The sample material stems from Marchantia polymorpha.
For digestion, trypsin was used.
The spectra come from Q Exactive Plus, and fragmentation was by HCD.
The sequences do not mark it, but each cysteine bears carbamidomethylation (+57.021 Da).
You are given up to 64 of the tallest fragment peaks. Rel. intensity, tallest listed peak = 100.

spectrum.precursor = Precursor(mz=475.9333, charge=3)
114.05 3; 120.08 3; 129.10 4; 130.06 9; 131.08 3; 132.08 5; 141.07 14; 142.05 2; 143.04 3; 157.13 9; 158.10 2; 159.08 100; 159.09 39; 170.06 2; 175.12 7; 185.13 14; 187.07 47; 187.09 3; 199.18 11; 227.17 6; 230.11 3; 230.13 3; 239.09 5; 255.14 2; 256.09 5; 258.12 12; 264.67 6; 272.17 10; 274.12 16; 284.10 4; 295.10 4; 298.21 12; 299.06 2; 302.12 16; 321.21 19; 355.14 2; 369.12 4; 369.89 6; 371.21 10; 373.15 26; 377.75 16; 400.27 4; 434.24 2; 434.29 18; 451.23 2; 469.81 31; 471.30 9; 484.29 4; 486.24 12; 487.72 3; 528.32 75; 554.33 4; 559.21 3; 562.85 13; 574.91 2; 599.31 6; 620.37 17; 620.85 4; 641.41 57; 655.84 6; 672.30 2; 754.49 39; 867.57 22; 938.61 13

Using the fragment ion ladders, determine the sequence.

Given a precursor m/z of 475.9333 and a charge of 3+, the neutral mass equals 1424.778 Da.

y series, reading in from the C-terminus, initial value water plus a proton (19.018):
y1 175.12: +156.10 = R
y2 272.17: +97.05 = P
y3 400.27: +128.10 = K
y4 471.30: +71.03 = A
y5 528.32: +57.02 = G
y6 641.41: +113.09 = L/I
y7 754.49: +113.08 = L/I
y8 867.57: +113.08 = L/I
y9 938.61: +71.04 = A
Last y ion to whole peptide (MH+): 487.18 = a gap, not read here

The b ladder begins at 1.007 (a proton) and is read from the N-terminus:
b(n) 187.07: +186.06 = tentatively W, or A + D, or E + G, order unknown
b(n) 559.21: +372.14 = a mass that would fit W + W
b(n) 672.30: +113.09 = L/I

b 187.07 plus y 938.61 differs from the neutral mass plus two protons by 301.11 = tentatively D + W, order unknown

Putting the steps together: <186.06><301.11>ALLLGAKPR. This is not a full sequence. Leu and Ile weigh the same, so both are written L.

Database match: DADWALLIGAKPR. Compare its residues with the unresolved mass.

186.06: DA, 186.064 by calculation
301.11: DW, 301.106 by calculation
The peptide's calculated mass is 1424.778 Da.

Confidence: 0.99
Fragment assignments: 159.08: a2 | 528.32: y5 | 641.41: y6 | 187.07: b2 | 159.09: W immonium | 754.49: y7 | 469.81: y9^2 | 373.15: int ADW | 867.57: y8 | 321.21: y6^2 | 434.29: y8^2 | 620.37: y11^2 | 377.75: y7^2 | 185.13: int AL | 562.85: y10^2 | 938.61: y9 | 258.12: int WA | 298.21: int ALL | 486.24: int DWAL | 199.18: int LL-CO | 371.21: int WAL | 272.17: y2 | 157.13: int AL-CO | 471.30: y4 | 175.12: y1 | 264.67: y5^2 | 227.17: int LL | 400.27: y3 | 554.33: y10-NH3^2 | 484.29: int WALL | 230.13: int WA-CO | 559.21: b5 | 255.14: y2-NH3 | 672.30: b6